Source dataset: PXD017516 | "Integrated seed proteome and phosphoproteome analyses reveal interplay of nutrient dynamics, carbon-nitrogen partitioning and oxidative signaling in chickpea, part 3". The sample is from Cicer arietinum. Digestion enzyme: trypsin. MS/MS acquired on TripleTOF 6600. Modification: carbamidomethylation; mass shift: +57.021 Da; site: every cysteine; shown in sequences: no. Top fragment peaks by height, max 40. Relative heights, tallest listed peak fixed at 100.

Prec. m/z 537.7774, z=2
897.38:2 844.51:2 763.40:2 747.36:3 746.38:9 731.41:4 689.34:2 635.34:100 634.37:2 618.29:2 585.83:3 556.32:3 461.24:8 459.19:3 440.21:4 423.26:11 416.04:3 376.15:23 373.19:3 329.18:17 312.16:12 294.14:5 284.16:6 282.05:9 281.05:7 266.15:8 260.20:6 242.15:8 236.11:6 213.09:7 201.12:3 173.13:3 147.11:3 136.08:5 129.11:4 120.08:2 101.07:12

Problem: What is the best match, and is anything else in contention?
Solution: [Gln->pyro-Glu]-QSLQPDYIK
ID confidence: 98%
Lower-ranked matches: none in contention

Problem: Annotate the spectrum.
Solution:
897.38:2 [?] 844.51:2 [?] 763.40:2 [y6] 747.36:3 [?] 746.38:9 [y6-NH3] 731.41:4 [?] 689.34:2 [?] 635.34:100 [y5] 634.37:2 [?] 618.29:2 [?] 585.83:3 [?] 556.32:3 [?] 461.24:8 [?] 459.19:3 [?] 440.21:4 [b4] 423.26:11 [y3] 416.04:3 [?] 376.15:23 [int(PDY)] 373.19:3 [y6-H2O++] 329.18:17 [int(SLQ)] 312.16:12 [b3] 294.14:5 [b3-H2O] 284.16:6 [a3] 282.05:9 [?] 281.05:7 [?] 266.15:8 [?] 260.20:6 [y2] 242.15:8 [int(LQ)] 236.11:6 [?] 213.09:7 [int(PD)] 201.12:3 [int(SL)] 173.13:3 [int(SL-CO)] 147.11:3 [?] 136.08:5 [imm(Y)] 129.11:4 [?] 120.08:2 [?] 101.07:12 [imm(Q)]

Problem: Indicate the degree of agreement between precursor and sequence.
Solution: Calc. m/z 537.7769, error +0.9 ppm.